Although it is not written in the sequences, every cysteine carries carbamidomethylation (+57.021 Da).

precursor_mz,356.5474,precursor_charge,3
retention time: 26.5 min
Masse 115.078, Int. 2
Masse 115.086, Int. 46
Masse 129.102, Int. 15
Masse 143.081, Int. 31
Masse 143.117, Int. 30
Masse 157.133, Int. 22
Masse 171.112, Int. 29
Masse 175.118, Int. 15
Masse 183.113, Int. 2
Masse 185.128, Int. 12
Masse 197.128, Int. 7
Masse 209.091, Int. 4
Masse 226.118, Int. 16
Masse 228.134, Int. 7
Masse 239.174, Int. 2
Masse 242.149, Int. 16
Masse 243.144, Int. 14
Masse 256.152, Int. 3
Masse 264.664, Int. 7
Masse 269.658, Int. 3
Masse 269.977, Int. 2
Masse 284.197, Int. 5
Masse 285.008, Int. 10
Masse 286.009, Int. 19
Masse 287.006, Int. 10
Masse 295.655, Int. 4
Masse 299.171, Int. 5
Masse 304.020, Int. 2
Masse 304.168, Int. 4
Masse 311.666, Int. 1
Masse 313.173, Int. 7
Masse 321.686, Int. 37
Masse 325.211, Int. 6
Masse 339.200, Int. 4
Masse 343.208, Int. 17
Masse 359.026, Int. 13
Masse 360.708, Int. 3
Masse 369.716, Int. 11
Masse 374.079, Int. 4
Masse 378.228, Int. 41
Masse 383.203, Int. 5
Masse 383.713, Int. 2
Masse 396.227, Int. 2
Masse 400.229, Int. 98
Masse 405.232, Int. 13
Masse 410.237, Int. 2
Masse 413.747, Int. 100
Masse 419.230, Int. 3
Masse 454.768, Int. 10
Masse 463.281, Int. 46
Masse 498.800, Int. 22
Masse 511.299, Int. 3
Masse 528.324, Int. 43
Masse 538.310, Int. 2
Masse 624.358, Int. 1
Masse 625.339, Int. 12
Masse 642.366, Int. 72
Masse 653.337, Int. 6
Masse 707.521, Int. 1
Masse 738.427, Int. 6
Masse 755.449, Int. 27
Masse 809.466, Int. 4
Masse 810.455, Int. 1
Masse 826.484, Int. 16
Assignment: AAVALNKGPAR
Probability: 99%
Lower-ranked matches: none close
Formula: C46H82N16O13; Theoretical neutral mass: 1066.6247 Da; Bonds covered: 9 of 10; Species: Homo sapiens; Residues the ladder does not order: P9-A10
Peaks accounted for: 175.12 (y1 +R) | 343.21 (y3 +PA) | 400.23 (y4 +G) | 528.32 (y5 +K) | 264.66 (y5(2+)) | 642.37 (y6 +N) | 321.69 (y6(2+)) | 755.45 (y7 +L) | 378.23 (y7(2+)) | 826.48 (y8 +A) | 413.75 (y8(2+)) | 463.28 (y9(2+) +V) | 498.80 (y10(2+) +A) | 143.08 (b2 +AA) | 242.15 (b3 +V) | 383.20 (y4-NH3) | 511.30 (y5-NH3) | 256.15 (y5-NH3(2+)) | 625.34 (y6-NH3) | 313.17 (y6-NH3(2+)) | 738.43 (y7-NH3) | 369.72 (y7-NH3(2+)) | 809.47 (y8-NH3) | 405.23 (y8-NH3(2+)) | 454.77 (y9-NH3(2+)) | 115.09 (a2) | 143.12 (AV-CO internal) | 157.13 (AL-CO internal) | 171.11 (AV internal) | 185.13 (AL internal) | 226.12 (GPA internal) | 228.13 (LN internal) | 243.14 (NK internal) | 284.20 (VAL internal) | 299.17 (ALN internal)

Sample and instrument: Organism(s): Homo sapiens. Ion dissociation was performed by HCD.